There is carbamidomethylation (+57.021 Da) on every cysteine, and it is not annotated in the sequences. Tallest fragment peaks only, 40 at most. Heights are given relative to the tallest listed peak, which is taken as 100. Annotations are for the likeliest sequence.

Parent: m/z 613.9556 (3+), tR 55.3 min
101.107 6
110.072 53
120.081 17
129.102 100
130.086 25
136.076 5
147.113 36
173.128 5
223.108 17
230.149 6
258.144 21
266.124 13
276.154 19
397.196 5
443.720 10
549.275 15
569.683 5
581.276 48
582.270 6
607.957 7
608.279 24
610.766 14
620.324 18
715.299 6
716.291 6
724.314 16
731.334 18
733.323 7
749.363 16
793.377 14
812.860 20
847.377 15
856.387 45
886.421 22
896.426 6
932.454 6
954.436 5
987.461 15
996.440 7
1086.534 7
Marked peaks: y1-H2O = 129.10; Imm-H = 110.07; y15^2 = 856.39; y1 = 147.11; y1-NH3 = 130.09; prec-NH3^3 = 608.28; y8 = 886.42; y2-H2O = 258.14; y14^2 = 812.86; y2 = 276.15; y13^2 = 731.33; y6 = 620.32; y7 = 749.36; b13-H2O^2 = 724.31; b15^2 = 847.38; y9 = 987.46; b10^2 = 610.77; y8^2 = 443.72; b13^2 = 733.32; y10 = 1086.53; prec-H2O^3 = 607.96; a1 = 101.11; Imm-Y = 136.08; b8 = 954.44
Rank 1: KSYSCQVTHEGSTVEK
Confidence: 0.99
Elemental formula: C76H122N22O29S
Explained intensity: 74%
Backbone bonds with an ion: 11 of 15
Source protein: Immunoglobulin lambda constant 3 (IGLC3, P0DOY3)
Protein positions: 83-98
Taxon: Homo sapiens
Observed mass: 1838.845 Da
Stretches of unproven order: S4-Q6, G11-T13

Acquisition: The biological material was derived from Homo sapiens. Sample details: fraction: 03. The spectra were recorded with HCD fragmentation.